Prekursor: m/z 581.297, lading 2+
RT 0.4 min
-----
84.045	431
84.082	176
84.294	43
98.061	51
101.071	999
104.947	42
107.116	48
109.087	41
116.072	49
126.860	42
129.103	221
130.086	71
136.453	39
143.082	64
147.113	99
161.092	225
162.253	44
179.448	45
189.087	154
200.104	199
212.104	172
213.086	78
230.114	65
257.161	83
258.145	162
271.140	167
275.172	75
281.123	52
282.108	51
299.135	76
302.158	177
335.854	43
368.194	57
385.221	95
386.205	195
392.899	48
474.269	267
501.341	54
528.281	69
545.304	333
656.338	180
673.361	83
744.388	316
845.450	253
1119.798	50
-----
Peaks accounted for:
- y1 +K, 147.113
- y2 +Q, 275.172
- y4 +AQ, 474.269
- y5 +A, 545.304
- y6 +Q, 673.361
- y7 +A, 744.388
- y8 +T, 845.450
- b2 +TS, 189.087
- y1-H2O, 129.103
- y1-NH3, 130.086
- y2-H2O, 257.161
- y2-NH3, 258.145
- y3-H2O, 385.221
- y3-NH3, 386.205
- y5-NH3, 528.281
- y6-NH3, 656.338
- b3-H2O, 299.135
- a2, 161.092
- int(AA), 143.082
- int(AQ), 200.104
- int(QT-H2O), 212.104
- int(QT), 230.114
- int(AQA), 271.140
- imm. Q-NH3, 84.045
- imm. K-NH3, 84.082
- imm. Q, 101.071
Rank 1: TSQTAQAAQQK [99%]
Elemental formula: C46H80N16O19
Bonds covered: 8 of 10
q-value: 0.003
Observed mass: 1160.579 Da
Order not fixed by the main ion series: T1-S2, A8-Q9

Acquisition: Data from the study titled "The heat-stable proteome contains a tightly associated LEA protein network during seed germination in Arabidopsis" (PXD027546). Taxon: Arabidopsis thaliana. Heat-stable protein fraction (95 °C, 10 min); filter-aided urea digestion with trypsin/Lys-C; C18 desalting; nanoLC on a PepMap C18 25 cm column with a 120 min gradient; Q Exactive HF, data-dependent top-10 positive-mode acquisition. Conditions of this sample: strain: Col-0; genotype: wild type; extract: heat-stable protein fraction. Digestion protease: trypsin. Setup: Q Exactive HF, HCD.